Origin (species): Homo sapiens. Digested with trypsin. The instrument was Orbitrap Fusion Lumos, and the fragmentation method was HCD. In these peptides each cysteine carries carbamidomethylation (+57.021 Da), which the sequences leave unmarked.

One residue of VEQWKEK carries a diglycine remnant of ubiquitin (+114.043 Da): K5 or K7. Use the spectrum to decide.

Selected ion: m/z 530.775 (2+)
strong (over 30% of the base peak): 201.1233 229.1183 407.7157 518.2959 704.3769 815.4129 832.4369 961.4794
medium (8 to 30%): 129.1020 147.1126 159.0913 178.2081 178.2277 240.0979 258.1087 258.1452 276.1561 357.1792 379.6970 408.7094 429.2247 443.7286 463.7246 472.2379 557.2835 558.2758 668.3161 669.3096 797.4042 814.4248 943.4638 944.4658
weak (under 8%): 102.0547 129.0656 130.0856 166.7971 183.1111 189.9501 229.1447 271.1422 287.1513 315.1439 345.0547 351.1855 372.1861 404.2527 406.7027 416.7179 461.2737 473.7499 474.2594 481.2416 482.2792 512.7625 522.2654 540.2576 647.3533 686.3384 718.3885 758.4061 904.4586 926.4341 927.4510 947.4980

Localized to K5: VEQWK(gg)EK. K5 accounts for y1 at 147.1126 and y2 at 276.1561, which K7 cannot do.

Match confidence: 99%
Fragment annotation: a2 at 201.12, y5-NH3 at 815.41, y4 at 704.38, y5 at 832.44, b2 at 229.12, y3 at 518.30, y6 at 961.48, y5-H2O²⁺ at 407.72, y5-H2O at 814.42, b3 at 357.18, y2 at 276.16, y1 at 147.11, y6-H2O²⁺ at 472.24, y2-H2O at 258.15, y6-NH3 at 944.47, internal EQ-H2O at 240.10, internal QWK(gg) at 557.28, y6-H2O at 943.46, internal WK(gg) at 429.22, y1-H2O at 129.10, internal EQ at 258.11, W immonium at 159.09, internal K(gg)E at 372.19, E immonium at 102.05, prec-NH3²⁺ at 522.27, y6²⁺ at 481.24, y1-NH3 at 130.09, internal QW-CO at 287.15, y5²⁺ at 416.72, internal QW at 315.14